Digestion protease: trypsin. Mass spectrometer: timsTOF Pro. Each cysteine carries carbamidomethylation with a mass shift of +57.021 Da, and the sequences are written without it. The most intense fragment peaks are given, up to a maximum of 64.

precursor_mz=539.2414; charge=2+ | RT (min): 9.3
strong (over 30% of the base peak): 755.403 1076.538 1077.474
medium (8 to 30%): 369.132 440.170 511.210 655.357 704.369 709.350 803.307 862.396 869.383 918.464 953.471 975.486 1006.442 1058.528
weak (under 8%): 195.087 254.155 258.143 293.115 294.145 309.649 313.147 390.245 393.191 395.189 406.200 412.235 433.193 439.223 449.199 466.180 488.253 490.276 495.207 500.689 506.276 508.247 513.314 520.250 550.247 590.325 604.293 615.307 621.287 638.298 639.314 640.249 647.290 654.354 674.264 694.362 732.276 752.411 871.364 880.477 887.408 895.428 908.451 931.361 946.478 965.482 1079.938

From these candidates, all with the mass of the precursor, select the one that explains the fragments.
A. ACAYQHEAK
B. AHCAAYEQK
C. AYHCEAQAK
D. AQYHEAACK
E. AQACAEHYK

Candidate B. Ion matches (b and y): 3 for A, 9 for B, 3 for C, 2 for D and 2 for E.

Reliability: 0.99
Fragment annotation: 258.143 -> y2-NH3; 369.132 -> b3; 440.170 -> b4; 495.207 -> y8-NH3^2; 511.210 -> b5; 550.247 -> y4-NH3; 621.287 -> y5-NH3; 674.264 -> b6; 709.350 -> y6; 803.307 -> b7; 869.383 -> y7; 931.361 -> b8; 1006.442 -> y8; 1077.474 -> p